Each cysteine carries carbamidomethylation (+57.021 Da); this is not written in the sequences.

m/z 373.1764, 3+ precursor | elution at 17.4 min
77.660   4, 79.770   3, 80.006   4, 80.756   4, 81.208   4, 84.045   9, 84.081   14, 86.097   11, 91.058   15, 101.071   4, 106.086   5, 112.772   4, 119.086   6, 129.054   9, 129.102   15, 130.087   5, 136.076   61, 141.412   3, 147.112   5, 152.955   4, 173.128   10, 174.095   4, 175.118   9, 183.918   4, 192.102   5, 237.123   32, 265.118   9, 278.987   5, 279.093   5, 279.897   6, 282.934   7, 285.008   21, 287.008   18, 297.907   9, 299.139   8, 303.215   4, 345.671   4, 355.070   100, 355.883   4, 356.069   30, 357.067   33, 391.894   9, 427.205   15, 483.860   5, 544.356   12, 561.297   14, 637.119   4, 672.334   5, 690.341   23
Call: TYYEEREK (99%)
Elemental formula: C49H72N12O18
Mass error: -1.2 ppm
Intensity explained: 35%
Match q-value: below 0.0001
Protein match: Glycine--tRNA ligase alpha subunit (glyQ, A0ABM5LYU9)
Location: 274-281
Organism: Bacillus atrophaeus
Residues the ladder does not order: T1-Y2, E5-E7
Fragment ions:
- 84.045: E-H2O immonium
- 84.081: K-NH3 immonium
- 129.102: y1-H2O
- 130.087: y1-NH3
- 136.076: Y immonium
- 147.112: y1
- 237.123: a2
- 265.118: b2
- 345.671: y5 2+
- 427.205: y6 2+
- 561.297: y4
- 672.334: y5-H2O
- 690.341: y5

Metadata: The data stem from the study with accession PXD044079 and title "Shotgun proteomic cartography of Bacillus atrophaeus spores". Species sampled: Bacillus atrophaeus ATCC 9372. Recorded for this sample: strain: ATCC 9372; material: spores; extract: SDS-PAGE single band, trypsin digest. Digestion enzyme: trypsin. Run on Q Exactive HF.